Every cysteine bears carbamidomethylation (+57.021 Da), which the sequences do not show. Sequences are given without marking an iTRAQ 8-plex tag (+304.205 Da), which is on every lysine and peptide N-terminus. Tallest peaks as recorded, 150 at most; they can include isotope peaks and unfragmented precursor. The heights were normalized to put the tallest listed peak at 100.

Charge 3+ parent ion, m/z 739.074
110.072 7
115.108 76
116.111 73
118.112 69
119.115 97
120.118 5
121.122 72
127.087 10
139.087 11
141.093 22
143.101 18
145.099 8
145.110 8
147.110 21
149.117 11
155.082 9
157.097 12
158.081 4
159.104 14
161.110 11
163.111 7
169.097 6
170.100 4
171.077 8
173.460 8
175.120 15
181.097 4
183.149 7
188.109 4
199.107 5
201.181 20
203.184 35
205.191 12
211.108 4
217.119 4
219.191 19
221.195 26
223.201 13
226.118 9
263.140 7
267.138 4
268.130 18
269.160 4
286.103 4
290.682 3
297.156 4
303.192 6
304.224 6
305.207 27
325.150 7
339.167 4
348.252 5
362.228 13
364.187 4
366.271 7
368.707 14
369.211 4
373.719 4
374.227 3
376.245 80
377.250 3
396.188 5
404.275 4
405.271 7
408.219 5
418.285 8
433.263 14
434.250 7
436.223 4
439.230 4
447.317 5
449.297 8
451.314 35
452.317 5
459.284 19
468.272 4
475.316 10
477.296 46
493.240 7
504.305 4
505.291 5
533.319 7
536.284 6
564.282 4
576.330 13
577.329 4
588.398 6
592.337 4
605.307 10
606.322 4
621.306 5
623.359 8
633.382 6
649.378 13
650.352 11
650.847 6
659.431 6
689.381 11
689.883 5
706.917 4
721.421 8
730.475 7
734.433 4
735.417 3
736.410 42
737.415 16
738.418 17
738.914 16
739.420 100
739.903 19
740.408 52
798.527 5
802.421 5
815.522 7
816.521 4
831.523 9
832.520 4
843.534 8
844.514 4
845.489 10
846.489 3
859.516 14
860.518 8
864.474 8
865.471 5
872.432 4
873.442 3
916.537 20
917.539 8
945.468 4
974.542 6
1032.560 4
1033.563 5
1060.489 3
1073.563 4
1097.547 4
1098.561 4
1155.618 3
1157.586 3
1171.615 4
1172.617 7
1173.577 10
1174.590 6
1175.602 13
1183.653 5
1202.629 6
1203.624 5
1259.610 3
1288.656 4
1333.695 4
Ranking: {"GLTGP[Oxidation]IGPP[Oxidation]GPAGAP[Oxidation]GDK": "65%"}
Precursor neutral mass: 2214.200 Da
Ion assignments:
119.115 tag reporter
115.108 tag reporter
116.111 tag reporter
121.122 tag reporter
118.112 tag reporter
736.410 y4
451.314 y1
916.537 b7
737.415 y4 iso1
368.707 y4²⁺
859.516 b6
362.228 b1
650.352 y11²⁺
475.316 b2
831.523 a6
864.474 y6
917.539 b7 iso1
860.518 b6 iso1
623.359 y3
1202.629 y10
536.284 y9-H2O²⁺
633.382 b4
447.317 a2
1183.653 b10
452.317 y1 iso1
865.471 y6 iso1
120.118 tag reporter
1203.624 y10 iso1
832.520 a6 iso1
369.211 y4²⁺ iso1
1032.560 y8

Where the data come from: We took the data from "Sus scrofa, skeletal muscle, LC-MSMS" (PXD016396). Origin (species): Sus scrofa domesticus. Experimental condition: run type: fraction series; strain: Duroc x Landrace x Large White crossbred; material: longissimus dorsi skeletal muscle; multiplexed diets: control (1.31% lysine), lysine deficiency (0.83% lysine), lysine rescue, pooled reference; fraction: 12. Enzyme used for proteolysis: trypsin. Measured on Orbitrap Fusion (HCD).